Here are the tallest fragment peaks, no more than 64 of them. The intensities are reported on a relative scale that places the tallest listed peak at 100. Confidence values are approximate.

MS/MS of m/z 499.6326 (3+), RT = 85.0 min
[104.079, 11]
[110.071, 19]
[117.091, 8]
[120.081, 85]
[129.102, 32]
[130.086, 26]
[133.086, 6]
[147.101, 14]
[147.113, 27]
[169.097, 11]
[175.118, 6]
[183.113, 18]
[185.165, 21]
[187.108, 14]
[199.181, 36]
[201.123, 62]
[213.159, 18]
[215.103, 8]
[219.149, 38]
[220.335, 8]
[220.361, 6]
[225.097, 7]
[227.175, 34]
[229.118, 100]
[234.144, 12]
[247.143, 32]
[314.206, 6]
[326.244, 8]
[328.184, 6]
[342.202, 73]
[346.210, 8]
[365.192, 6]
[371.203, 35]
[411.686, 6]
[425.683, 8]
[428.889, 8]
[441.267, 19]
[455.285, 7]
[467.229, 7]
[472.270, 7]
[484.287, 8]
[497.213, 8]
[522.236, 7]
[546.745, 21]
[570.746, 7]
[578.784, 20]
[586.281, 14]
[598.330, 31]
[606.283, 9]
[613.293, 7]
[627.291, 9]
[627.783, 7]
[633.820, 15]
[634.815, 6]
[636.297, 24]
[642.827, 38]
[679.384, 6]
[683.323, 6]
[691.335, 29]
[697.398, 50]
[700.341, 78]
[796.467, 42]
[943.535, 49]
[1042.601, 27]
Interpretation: IDLIVFVVNLHSK (99%)
Monoisotopic mass: 1495.8762 Da
Intensity explained: 68%
Cleavages seen: 11 of 12
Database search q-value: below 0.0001
Protein match: Centromere protein M (CENPM, Q9NSP4)
Location: 63-75
Residues the ladder does not order: I1-D2
Marked peaks: 229.118 is b2, 120.081 is imm F, 342.202 is b3, 201.123 is a2, 697.398 is y6, 943.535 is y8, 796.467 is y7, 219.149 is internal VF-CO, 199.181 is internal LI-CO, 371.203 is y3, 227.175 is internal LI, 247.143 is internal VF, 129.102 is y1-H2O, 598.330 is y5, 147.113 is y1, 1042.601 is y9, 130.086 is y1-NH3, 185.165 is internal IV-CO, 441.267 is internal DLIV, 110.071 is imm H, 213.159 is internal IV, 234.144 is y2, 346.210 is internal VFV, 326.244 is internal LIV, 484.287 is y4, 455.285 is b4, 472.270 is y8 2+, 225.097 is internal HS, 679.384 is y6-H2O, 314.206 is a3, 365.192 is internal NLH

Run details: The sample comes from Homo sapiens. Recorded for this sample: strain: HEK293; material: cell lysate; extract: GFP-Trap affinity pull-down. Protein digestion was performed with trypsin. Setup: Q Exactive HF-X, HCD.